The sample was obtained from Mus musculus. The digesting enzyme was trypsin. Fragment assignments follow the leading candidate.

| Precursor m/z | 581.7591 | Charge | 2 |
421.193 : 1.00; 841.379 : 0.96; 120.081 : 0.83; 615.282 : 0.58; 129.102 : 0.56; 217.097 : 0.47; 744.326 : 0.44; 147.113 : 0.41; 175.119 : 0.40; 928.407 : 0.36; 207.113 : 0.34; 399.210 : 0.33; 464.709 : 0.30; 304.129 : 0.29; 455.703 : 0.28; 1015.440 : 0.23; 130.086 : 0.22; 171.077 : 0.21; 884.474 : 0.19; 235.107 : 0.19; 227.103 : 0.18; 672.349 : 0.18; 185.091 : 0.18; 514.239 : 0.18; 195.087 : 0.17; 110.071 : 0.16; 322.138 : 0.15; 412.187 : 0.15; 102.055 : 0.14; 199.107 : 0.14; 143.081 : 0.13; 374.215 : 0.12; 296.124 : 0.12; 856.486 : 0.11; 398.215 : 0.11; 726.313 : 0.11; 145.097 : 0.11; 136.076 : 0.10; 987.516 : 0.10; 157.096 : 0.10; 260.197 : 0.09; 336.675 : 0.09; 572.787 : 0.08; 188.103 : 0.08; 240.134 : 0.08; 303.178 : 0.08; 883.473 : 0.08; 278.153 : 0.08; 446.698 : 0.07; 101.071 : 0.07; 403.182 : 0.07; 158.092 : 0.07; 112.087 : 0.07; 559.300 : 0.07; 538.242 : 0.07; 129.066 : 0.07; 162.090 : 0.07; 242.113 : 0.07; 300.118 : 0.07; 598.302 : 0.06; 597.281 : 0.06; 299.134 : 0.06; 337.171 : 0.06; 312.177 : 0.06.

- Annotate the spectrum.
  {"102.055": "imm E", "110.071": "imm H", "112.087": "imm R-NH3", "120.081": "imm F", "157.096": "SP-CO internal", "158.092": "y1-NH3", "175.119": "y1", "185.091": "SP internal", "199.107": "PE-CO internal", "207.113": "a2", "217.097": "b2-H2O", "227.103": "PE internal", "235.107": "b2", "304.129": "b3-H2O", "312.177": "y2", "322.138": "b3", "399.210": "y3", "412.187": "y7-H2O 2+", "421.193": "y7 2+", "455.703": "y8-H2O 2+", "464.709": "y8 2+", "514.239": "y4", "615.282": "y5", "726.313": "y6-H2O", "744.326": "y6", "841.379": "y7", "928.407": "y8", "1015.440": "y9"}

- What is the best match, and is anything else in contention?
  FSSPETDSHR
Posterior probability: 99%

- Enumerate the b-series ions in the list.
  b2 and b3.

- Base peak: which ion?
  m/z 421.193, ion y7 2+, the last 7 residues (PETDSHR), charge 2+.

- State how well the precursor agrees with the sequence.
  The deviation from the calculated m/z of 581.7598 is -1.2 ppm.

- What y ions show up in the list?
  y1, y2, y3, y4, y5, y6, y7, y8 and y9.